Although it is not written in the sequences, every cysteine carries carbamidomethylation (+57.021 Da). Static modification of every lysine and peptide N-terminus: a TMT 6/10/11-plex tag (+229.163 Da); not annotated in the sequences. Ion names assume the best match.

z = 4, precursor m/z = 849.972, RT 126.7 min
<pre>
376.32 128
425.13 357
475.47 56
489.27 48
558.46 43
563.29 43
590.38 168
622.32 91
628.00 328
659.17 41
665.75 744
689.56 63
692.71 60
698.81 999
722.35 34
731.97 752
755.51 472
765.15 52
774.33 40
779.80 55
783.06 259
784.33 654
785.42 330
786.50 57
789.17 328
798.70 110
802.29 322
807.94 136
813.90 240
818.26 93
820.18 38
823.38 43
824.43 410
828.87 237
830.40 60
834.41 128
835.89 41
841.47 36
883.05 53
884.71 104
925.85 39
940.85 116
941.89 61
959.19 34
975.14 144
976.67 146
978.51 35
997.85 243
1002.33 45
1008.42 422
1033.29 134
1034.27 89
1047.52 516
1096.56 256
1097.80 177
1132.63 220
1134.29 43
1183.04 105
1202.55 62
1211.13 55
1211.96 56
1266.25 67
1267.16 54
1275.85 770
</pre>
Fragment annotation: 376.32 y1, 475.47 y2, 590.38 b12+++, 622.32 y3, 628.00 b13+++, 665.75 b14+++, 698.81 b15+++, 755.51 b17+++, 789.17 b18+++, 798.70 b10++, 807.94 b19+++, 830.40 y5-H2O, 884.71 b12++, 940.85 b13++, 975.14 b23+++, 976.67 y6, 997.85 b14++, 1047.52 b15++, 1096.56 b16++ or a8, 1132.63 b17++, 1183.04 b18++, 1211.13 b19++, 1266.25 b20-H2O++
Best hit: TAHLDEEVNKGDILVVATGQPEM[Oxidation]VK
Certainty: high, 99%
Cleavages seen: 11 of 24
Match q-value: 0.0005
Source protein: C-1-tetrahydrofolate synthase, cytoplasmic (MTHFD1, P11586)
Protein's organism: Homo sapiens
Residues whose order the peaks leave open: T1-K10, G11-D12, V16-A17, Q20-E22

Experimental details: Organism of origin: Homo sapiens. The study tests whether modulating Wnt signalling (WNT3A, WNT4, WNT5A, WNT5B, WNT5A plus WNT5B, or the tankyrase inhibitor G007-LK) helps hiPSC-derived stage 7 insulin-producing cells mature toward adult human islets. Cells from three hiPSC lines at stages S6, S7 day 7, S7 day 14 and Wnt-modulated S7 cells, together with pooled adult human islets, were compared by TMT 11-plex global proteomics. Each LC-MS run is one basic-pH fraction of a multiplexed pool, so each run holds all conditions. Experimental condition: run type: fraction series; material: hiPSC-derived pancreatic endocrine cells and adult pancreatic islets (mixed in TMT pool); extract: basic pH reversed-phase peptide fraction. Enzyme: trypsin. Fragmentation by CID; spectra measured on Orbitrap Fusion. Fragment masses are of low resolution, good to about 0.5 m/z.